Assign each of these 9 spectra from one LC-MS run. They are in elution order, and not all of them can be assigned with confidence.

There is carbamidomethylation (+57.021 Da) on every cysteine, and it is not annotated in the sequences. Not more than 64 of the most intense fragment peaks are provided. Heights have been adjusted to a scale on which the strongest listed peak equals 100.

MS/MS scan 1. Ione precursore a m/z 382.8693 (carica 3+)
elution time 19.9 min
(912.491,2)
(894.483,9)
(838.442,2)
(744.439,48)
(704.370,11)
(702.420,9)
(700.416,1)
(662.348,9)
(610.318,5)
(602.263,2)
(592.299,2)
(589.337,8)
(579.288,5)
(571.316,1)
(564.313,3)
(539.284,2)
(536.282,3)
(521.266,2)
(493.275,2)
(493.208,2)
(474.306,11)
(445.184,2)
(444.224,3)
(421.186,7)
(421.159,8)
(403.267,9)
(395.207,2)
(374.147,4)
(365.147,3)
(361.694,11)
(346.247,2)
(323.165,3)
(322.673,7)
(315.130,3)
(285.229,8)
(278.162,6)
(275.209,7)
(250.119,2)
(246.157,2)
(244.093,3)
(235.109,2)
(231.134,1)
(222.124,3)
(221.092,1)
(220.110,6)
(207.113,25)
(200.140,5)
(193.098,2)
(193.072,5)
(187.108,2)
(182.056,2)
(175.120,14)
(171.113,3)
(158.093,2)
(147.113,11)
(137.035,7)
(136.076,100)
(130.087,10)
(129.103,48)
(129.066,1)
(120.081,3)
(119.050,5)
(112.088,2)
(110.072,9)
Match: AYGH[Oxidation]IDAGAKK (more likely than not)
Measured neutral mass: 1145.586 Da
Peak identities:
(912.491,2) y9
(894.483,9) y9-H2O
(838.442,2) y8-NH3
(744.439,48) ?
(704.370,11) ?
(702.420,9) y7
(700.416,1) ?
(662.348,9) ?
(610.318,5) ?
(602.263,2) ?
(592.299,2) ?
(589.337,8) y6
(579.288,5) ?
(571.316,1) y6-H2O
(564.313,3) ?
(539.284,2) ?
(536.282,3) ?
(521.266,2) ?
(493.275,2) ?
(493.208,2) ?
(474.306,11) y5
(445.184,2) b4
(444.224,3) ?
(421.186,7) ?
(421.159,8) ?
(403.267,9) y4
(395.207,2) ?
(374.147,4) int YGH[Oxidation]
(365.147,3) ?
(361.694,11) ?
(346.247,2) y3
(323.165,3) ?
(322.673,7) ?
(315.130,3) int DAGA
(285.229,8) ?
(278.162,6) ?
(275.209,7) y2
(250.119,2) ?
(246.157,2) ?
(244.093,3) int DAG
(235.109,2) b2
(231.134,1) ?
(222.124,3) ?
(221.092,1) int YG
(220.110,6) ?
(207.113,25) a2
(200.140,5) int AK
(193.098,2) int YG-CO
(193.072,5) ?
(187.108,2) ?
(182.056,2) ?
(175.120,14) ?
(171.113,3) ?
(158.093,2) ?
(147.113,11) y1
(137.035,7) ?
(136.076,100) immonium Y
(130.087,10) y1-NH3
(129.103,48) y1-H2O
(129.066,1) int AG
(120.081,3) ?
(119.050,5) ?
(112.088,2) ?
(110.072,9) immonium H

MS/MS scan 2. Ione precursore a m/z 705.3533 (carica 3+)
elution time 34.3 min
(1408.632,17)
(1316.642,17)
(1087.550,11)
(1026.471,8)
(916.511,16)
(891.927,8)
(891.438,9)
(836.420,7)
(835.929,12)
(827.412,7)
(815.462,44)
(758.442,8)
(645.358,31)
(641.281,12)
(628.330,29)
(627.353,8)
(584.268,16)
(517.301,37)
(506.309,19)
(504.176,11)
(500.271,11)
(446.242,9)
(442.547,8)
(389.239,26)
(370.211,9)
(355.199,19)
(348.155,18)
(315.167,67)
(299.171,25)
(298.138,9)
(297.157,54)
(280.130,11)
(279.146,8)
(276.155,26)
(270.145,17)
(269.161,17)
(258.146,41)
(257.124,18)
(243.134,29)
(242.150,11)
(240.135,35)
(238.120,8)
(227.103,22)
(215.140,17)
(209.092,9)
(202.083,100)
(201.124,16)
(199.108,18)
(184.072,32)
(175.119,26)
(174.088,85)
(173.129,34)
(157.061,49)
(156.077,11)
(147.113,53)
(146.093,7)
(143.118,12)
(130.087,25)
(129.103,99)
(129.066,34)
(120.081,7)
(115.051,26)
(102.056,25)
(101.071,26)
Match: NSIEPEKNN[Deamidated]GNTGIQQLEK (more likely than not); or NSIEPEKNNGN[Deamidated]TGIQQLEK (less likely); or NSIEPEKN[Deamidated]NGNTGIQQLEK (less likely)
Too few site-determining ions to place the modification firmly.
Measured neutral mass: 2113.038 Da
Peak identities (first sequence):
(1408.632,17) ?
(1316.642,17) y12
(1087.550,11) ?
(1026.471,8) ?
(916.511,16) y8
(891.927,8) y16-NH3^2+
(891.438,9) y16-H2O^2+
(836.420,7) ?
(835.929,12) y15^2+
(827.412,7) y15-NH3^2+
(815.462,44) y7
(758.442,8) y6
(645.358,31) y5
(641.281,12) b12-H2O^2+
(628.330,29) y5-NH3
(627.353,8) y5-H2O
(584.268,16) int PEKNN[Deamidated]
(517.301,37) y4
(506.309,19) ?
(504.176,11) ?
(500.271,11) y4-NH3
(446.242,9) ?
(442.547,8) ?
(389.239,26) y3
(370.211,9) int IQQ
(355.199,19) int PEK
(348.155,18) ?
(315.167,67) b3
(299.171,25) int GIQ
(298.138,9) b3-NH3
(297.157,54) b3-H2O
(280.130,11) ?
(279.146,8) ?
(276.155,26) y2
(270.145,17) ?
(269.161,17) ?
(258.146,41) y2-H2O
(257.124,18) int QQ
(243.134,29) int IE
(242.150,11) int IQ
(240.135,35) ?
(238.120,8) ?
(227.103,22) int EP
(215.140,17) int IE-CO
(209.092,9) int EP-H2O
(202.083,100) b2
(201.124,16) int SI
(199.108,18) int EP-CO
(184.072,32) b2-H2O
(175.119,26) ?
(174.088,85) a2
(173.129,34) int SI-CO
(157.061,49) ?
(156.077,11) ?
(147.113,53) y1
(146.093,7) ?
(143.118,12) ?
(130.087,25) y1-NH3
(129.103,99) y1-H2O
(129.066,34) ?
(120.081,7) ?
(115.051,26) ?
(102.056,25) immonium E
(101.071,26) immonium Q

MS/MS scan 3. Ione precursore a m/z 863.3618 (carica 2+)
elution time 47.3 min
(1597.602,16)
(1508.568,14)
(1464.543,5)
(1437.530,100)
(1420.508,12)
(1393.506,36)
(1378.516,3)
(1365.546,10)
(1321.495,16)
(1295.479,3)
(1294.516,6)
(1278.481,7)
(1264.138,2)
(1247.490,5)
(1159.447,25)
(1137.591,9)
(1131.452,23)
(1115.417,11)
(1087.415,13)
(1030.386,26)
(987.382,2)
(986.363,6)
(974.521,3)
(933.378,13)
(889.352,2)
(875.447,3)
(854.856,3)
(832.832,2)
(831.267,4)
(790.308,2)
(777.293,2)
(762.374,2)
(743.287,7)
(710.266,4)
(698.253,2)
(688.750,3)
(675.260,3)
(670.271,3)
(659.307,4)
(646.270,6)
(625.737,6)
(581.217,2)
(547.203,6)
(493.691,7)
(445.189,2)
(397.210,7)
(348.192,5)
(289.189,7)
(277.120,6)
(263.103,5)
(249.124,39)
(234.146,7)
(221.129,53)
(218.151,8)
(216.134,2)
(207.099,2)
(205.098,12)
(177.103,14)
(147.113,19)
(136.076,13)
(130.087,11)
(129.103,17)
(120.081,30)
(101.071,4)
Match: TFVMGVNENEYDAAK, carrying a calcium ion in place of two protons (+37.947 Da) at an undetermined site (highly likely)
Measured neutral mass: 1724.709 Da
Peak identities:
(1597.602,16) ?
(1508.568,14) b13
(1464.543,5) ?
(1437.530,100) b12
(1420.508,12) b12-NH3
(1393.506,36) ?
(1378.516,3) y12
(1365.546,10) ?
(1321.495,16) ?
(1295.479,3) ?
(1294.516,6) ?
(1278.481,7) ?
(1264.138,2) ?
(1247.490,5) y11
(1159.447,25) b10
(1137.591,9) ?
(1131.452,23) a10
(1115.417,11) ?
(1087.415,13) ?
(1030.386,26) b9
(987.382,2) ?
(986.363,6) ?
(974.521,3) ?
(933.378,13) ?
(889.352,2) ?
(875.447,3) ?
(854.856,3) precursor-NH3^2+
(832.832,2) ?
(831.267,4) ?
(790.308,2) ?
(777.293,2) ?
(762.374,2) ?
(743.287,7) ?
(710.266,4) ?
(698.253,2) ?
(688.750,3) ?
(675.260,3) ?
(670.271,3) ?
(659.307,4) ?
(646.270,6) ?
(625.737,6) ?
(581.217,2) ?
(547.203,6) ?
(493.691,7) ?
(445.189,2) ?
(397.210,7) ?
(348.192,5) b3
(289.189,7) y3
(277.120,6) ?
(263.103,5) ?
(249.124,39) b2
(234.146,7) ?
(221.129,53) a2
(218.151,8) y2
(216.134,2) ?
(207.099,2) ?
(205.098,12) ?
(177.103,14) ?
(147.113,19) y1
(136.076,13) immonium Y
(130.087,11) y1-NH3
(129.103,17) y1-H2O
(120.081,30) immonium F
(101.071,4) ?

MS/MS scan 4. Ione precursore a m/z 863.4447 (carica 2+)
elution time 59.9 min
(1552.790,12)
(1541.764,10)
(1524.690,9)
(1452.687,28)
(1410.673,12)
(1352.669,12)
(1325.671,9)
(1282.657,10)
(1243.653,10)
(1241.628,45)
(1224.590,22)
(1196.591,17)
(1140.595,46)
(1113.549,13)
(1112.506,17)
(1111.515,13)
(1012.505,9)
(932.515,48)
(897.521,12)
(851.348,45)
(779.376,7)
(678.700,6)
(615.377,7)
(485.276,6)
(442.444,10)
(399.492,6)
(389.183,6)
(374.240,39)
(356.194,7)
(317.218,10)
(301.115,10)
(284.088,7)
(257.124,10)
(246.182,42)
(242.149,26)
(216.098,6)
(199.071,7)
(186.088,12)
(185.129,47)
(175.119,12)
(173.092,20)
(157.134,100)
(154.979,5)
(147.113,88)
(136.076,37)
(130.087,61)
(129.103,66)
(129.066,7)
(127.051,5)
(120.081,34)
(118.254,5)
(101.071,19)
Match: ALGNETGADFLLQGAVK with a sodium ion in place of a proton (+21.982 Da) (unlocalised) (highly likely)
Measured neutral mass: 1724.875 Da
Peak identities:
(1552.790,12) ?
(1541.764,10) y15
(1524.690,9) ?
(1452.687,28) ?
(1410.673,12) ?
(1352.669,12) b13
(1325.671,9) ?
(1282.657,10) ?
(1243.653,10) ?
(1241.628,45) y12
(1224.590,22) b12
(1196.591,17) a12
(1140.595,46) y11
(1113.549,13) ?
(1112.506,17) ?
(1111.515,13) b11
(1012.505,9) ?
(932.515,48) ?
(897.521,12) ?
(851.348,45) b9
(779.376,7) ?
(678.700,6) ?
(615.377,7) y6
(485.276,6) y5-NH3
(442.444,10) ?
(399.492,6) ?
(389.183,6) ?
(374.240,39) y4
(356.194,7) b4
(317.218,10) y3
(301.115,10) int GNE
(284.088,7) ?
(257.124,10) int QGA
(246.182,42) y2
(242.149,26) b3
(216.098,6) ?
(199.071,7) ?
(186.088,12) int QG
(185.129,47) b2
(175.119,12) ?
(173.092,20) ?
(157.134,100) a2
(154.979,5) ?
(147.113,88) y1
(136.076,37) ?
(130.087,61) y1-NH3
(129.103,66) y1-H2O
(129.066,7) int GA
(127.051,5) ?
(120.081,34) immonium F
(118.254,5) ?
(101.071,19) immonium Q

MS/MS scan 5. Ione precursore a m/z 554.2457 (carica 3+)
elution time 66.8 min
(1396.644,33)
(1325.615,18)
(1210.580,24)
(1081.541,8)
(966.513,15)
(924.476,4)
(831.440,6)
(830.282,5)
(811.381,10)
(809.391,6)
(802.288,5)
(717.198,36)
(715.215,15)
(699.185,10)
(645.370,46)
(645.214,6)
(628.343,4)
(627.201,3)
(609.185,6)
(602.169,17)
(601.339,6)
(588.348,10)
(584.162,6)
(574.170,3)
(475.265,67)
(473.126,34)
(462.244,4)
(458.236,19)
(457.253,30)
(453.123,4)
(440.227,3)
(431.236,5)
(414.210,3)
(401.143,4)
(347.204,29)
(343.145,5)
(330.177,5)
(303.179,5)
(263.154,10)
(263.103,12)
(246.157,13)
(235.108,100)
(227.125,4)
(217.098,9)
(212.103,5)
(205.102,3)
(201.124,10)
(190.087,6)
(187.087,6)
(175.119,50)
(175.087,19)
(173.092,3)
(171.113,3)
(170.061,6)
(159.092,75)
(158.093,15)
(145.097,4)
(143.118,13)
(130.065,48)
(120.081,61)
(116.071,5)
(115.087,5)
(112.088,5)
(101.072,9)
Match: DFADEDIWGIQTAR + an aluminium ion in place of three protons (+23.958 Da) (site open) (highly likely)
Protein: Flagellar filament outer layer protein (flaA, A0A0B7GZY3)
Location: 293-306
Measured neutral mass: 1659.715 Da
Peak identities:
(1396.644,33) ?
(1325.615,18) ?
(1210.580,24) ?
(1081.541,8) ?
(966.513,15) ?
(924.476,4) ?
(831.440,6) ?
(830.282,5) b7
(811.381,10) ?
(809.391,6) ?
(802.288,5) a7
(717.198,36) b6
(715.215,15) ?
(699.185,10) b6-H2O
(645.370,46) y6
(645.214,6) ?
(628.343,4) y6-NH3
(627.201,3) ?
(609.185,6) ?
(602.169,17) b5
(601.339,6) ?
(588.348,10) y5
(584.162,6) b5-H2O
(574.170,3) a5
(475.265,67) y4
(473.126,34) b4
(462.244,4) ?
(458.236,19) y4-NH3
(457.253,30) y4-H2O
(453.123,4) ?
(440.227,3) ?
(431.236,5) ?
(414.210,3) ?
(401.143,4) ?
(347.204,29) y3
(343.145,5) ?
(330.177,5) y3-NH3
(303.179,5) ?
(263.154,10) ?
(263.103,12) b2
(246.157,13) y2
(235.108,100) a2
(227.125,4) ?
(217.098,9) ?
(212.103,5) ?
(205.102,3) ?
(201.124,10) ?
(190.087,6) ?
(187.087,6) ?
(175.119,50) y1
(175.087,19) ?
(173.092,3) int TA
(171.113,3) int GI
(170.061,6) ?
(159.092,75) immonium W
(158.093,15) y1-NH3
(145.097,4) int TA-CO
(143.118,13) int GI-CO
(130.065,48) ?
(120.081,61) immonium F
(116.071,5) ?
(115.087,5) ?
(112.088,5) immonium R-NH3
(101.072,9) immonium Q

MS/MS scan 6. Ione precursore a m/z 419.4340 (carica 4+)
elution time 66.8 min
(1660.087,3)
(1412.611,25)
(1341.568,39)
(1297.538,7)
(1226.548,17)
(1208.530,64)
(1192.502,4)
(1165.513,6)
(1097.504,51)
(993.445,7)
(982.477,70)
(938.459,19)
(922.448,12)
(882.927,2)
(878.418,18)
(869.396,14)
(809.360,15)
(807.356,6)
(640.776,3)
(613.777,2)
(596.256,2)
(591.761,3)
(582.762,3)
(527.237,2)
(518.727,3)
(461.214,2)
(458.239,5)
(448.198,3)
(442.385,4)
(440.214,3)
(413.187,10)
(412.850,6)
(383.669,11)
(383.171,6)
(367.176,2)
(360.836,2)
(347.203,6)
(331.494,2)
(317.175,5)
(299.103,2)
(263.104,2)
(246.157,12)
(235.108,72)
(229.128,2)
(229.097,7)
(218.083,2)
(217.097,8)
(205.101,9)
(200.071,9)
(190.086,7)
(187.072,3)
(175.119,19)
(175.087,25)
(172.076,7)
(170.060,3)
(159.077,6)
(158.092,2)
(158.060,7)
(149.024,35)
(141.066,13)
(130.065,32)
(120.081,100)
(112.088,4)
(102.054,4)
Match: unassigned
Measured neutral mass: 1673.707 Da

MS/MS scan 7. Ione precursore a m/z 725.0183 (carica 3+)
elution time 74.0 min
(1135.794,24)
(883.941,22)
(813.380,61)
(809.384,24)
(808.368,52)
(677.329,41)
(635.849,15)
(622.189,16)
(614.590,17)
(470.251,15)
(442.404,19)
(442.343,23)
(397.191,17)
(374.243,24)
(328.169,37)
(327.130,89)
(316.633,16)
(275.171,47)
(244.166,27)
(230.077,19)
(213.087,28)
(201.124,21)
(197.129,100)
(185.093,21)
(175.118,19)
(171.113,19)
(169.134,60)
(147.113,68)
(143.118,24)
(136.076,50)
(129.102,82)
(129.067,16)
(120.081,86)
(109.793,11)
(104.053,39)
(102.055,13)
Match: PVMVDGVDIPDNLMGMDVGAK (highly likely)
Modified residues: none
Precursor mass error: +3.0 ppm
Cleavages seen: 8 of 20
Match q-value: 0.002
Protein: Phosphoglycerate kinase (pgk, A0A0B7GTT2)
Location: 301-321
Measured neutral mass: 2172.033 Da
Peak identities:
(1135.794,24) ?
(883.941,22) ?
(813.380,61) b8
(809.384,24) ?
(808.368,52) y8
(677.329,41) y7
(635.849,15) ?
(622.189,16) ?
(614.590,17) ?
(470.251,15) ?
(442.404,19) ?
(442.343,23) ?
(397.191,17) ?
(374.243,24) y4
(328.169,37) b3
(327.130,89) int PDN
(316.633,16) ?
(275.171,47) y3
(244.166,27) ?
(230.077,19) int DN
(213.087,28) int PD
(201.124,21) y2-NH3
(197.129,100) b2
(185.093,21) int PD-CO
(175.118,19) ?
(171.113,19) ?
(169.134,60) a2
(147.113,68) y1
(143.118,24) ?
(136.076,50) ?
(129.102,82) y1-H2O
(129.067,16) int GA
(120.081,86) ?
(109.793,11) ?
(104.053,39) immonium M
(102.055,13) ?

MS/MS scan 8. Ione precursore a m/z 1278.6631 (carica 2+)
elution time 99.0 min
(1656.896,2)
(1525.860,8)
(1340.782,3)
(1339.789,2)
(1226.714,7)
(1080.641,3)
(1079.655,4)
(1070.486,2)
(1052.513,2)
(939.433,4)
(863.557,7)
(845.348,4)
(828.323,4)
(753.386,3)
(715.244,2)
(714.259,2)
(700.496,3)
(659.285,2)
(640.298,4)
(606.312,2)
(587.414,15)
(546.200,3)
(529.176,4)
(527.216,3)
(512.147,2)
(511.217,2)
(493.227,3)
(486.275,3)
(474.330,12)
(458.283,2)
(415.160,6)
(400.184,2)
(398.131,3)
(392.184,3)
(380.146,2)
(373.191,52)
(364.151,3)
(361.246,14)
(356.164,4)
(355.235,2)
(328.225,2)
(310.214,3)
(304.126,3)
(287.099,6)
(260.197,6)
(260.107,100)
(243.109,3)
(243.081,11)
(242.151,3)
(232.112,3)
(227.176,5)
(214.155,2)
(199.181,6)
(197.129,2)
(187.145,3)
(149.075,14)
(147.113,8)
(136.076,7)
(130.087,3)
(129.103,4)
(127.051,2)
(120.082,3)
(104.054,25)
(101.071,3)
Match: MQLIN[Deamidated]GNQMGELFTDYILLTLK (more likely than not); or MQLINGN[Deamidated]QMGELFTDYILLTLK (less likely)
Protein: Phospho-sugar mutase (pgcA, A0A0B7H150)
Location: 325-346
Measured neutral mass: 2555.312 Da
Peak identities (first sequence):
(1656.896,2) y14
(1525.860,8) y13
(1340.782,3) y11 iso1
(1339.789,2) y11
(1226.714,7) y10
(1080.641,3) ?
(1079.655,4) ?
(1070.486,2) b10-H2O
(1052.513,2) ?
(939.433,4) ?
(863.557,7) y7
(845.348,4) ?
(828.323,4) ?
(753.386,3) ?
(715.244,2) ?
(714.259,2) ?
(700.496,3) y6
(659.285,2) ?
(640.298,4) ?
(606.312,2) ?
(587.414,15) y5
(546.200,3) ?
(529.176,4) ?
(527.216,3) int FTDY
(512.147,2) ?
(511.217,2) ?
(493.227,3) int TDYI
(486.275,3) b4
(474.330,12) y4
(458.283,2) a4
(415.160,6) int N[Deamidated]GNQ
(400.184,2) int IN[Deamidated]GN
(398.131,3) ?
(392.184,3) int DYI
(380.146,2) int TDY
(373.191,52) b3
(364.151,3) int FTD
(361.246,14) y3
(356.164,4) b3-NH3
(355.235,2) int QLI
(328.225,2) int LLT
(310.214,3) int LLT-H2O
(304.126,3) ?
(287.099,6) int N[Deamidated]GN
(260.197,6) y2
(260.107,100) b2
(243.109,3) int NQ
(243.081,11) b2-NH3
(242.151,3) int QL
(232.112,3) a2
(227.176,5) int LI
(214.155,2) int QL-CO
(199.181,6) int LI-CO
(197.129,2) ?
(187.145,3) ?
(149.075,14) ?
(147.113,8) y1
(136.076,7) immonium Y
(130.087,3) y1-NH3
(129.103,4) y1-H2O
(127.051,2) ?
(120.082,3) immonium F
(104.054,25) immonium M
(101.071,3) immonium Q

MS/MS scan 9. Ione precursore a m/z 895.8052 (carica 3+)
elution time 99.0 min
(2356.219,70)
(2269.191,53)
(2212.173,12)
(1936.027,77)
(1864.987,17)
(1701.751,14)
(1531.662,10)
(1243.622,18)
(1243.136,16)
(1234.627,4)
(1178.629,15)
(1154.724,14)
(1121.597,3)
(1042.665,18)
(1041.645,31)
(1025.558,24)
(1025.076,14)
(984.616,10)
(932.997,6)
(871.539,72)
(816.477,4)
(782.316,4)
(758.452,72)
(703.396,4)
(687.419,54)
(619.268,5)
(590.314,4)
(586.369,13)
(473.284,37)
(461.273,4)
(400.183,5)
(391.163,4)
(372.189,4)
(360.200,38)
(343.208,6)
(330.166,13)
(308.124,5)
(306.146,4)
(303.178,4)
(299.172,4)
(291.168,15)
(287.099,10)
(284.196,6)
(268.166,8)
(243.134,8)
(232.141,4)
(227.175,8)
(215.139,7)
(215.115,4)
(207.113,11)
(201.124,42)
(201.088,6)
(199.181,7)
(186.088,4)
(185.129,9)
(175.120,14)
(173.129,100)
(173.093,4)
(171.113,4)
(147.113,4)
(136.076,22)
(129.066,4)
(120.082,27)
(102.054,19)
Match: SLESGYIANINSMELGILATLLGAGR + a sodium ion in place of a proton (+21.982 Da) (site open) (highly likely)
Protein: thymidine phosphorylase (FUT82_12420, A0AAE6IV10)
Location: 340-365
Measured neutral mass: 2684.394 Da
Peak identities:
(2356.219,70) y23
(2269.191,53) y22
(2212.173,12) y21
(1936.027,77) y19
(1864.987,17) y18
(1701.751,14) b16
(1531.662,10) b14
(1243.622,18) ?
(1243.136,16) y24^2+
(1234.627,4) y24-NH3^2+
(1178.629,15) y23^2+
(1154.724,14) y12
(1121.597,3) ?
(1042.665,18) ?
(1041.645,31) y11
(1025.558,24) ?
(1025.076,14) y20^2+
(984.616,10) y10
(932.997,6) y18^2+
(871.539,72) y9
(816.477,4) ?
(782.316,4) ?
(758.452,72) y8
(703.396,4) ?
(687.419,54) y7
(619.268,5) b6-H2O
(590.314,4) ?
(586.369,13) y6
(473.284,37) y5
(461.273,4) ?
(400.183,5) ?
(391.163,4) ?
(372.189,4) ?
(360.200,38) y4
(343.208,6) ?
(330.166,13) b3
(308.124,5) int SGY
(306.146,4) ?
(303.178,4) y3
(299.172,4) int IAN
(291.168,15) ?
(287.099,10) ?
(284.196,6) int LGI
(268.166,8) ?
(243.134,8) int LE
(232.141,4) y2
(227.175,8) int IL
(215.139,7) int TL
(215.115,4) y2-NH3
(207.113,11) ?
(201.124,42) b2
(201.088,6) ?
(199.181,7) int IL-CO
(186.088,4) int AN
(185.129,9) int IA
(175.120,14) y1
(173.129,100) a2
(173.093,4) int AT
(171.113,4) int LG
(147.113,4) ?
(136.076,22) immonium Y
(129.066,4) int GA
(120.082,27) ?
(102.054,19) immonium E

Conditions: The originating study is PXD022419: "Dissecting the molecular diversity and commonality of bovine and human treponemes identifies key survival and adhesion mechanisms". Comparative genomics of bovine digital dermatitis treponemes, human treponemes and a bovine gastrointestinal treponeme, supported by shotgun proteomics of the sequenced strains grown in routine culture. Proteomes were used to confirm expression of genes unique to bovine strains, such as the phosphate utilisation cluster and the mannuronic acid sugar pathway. Conditions of this sample: material: cell pellet. The proteins underwent trypsin digestion. Data acquired on Q Exactive.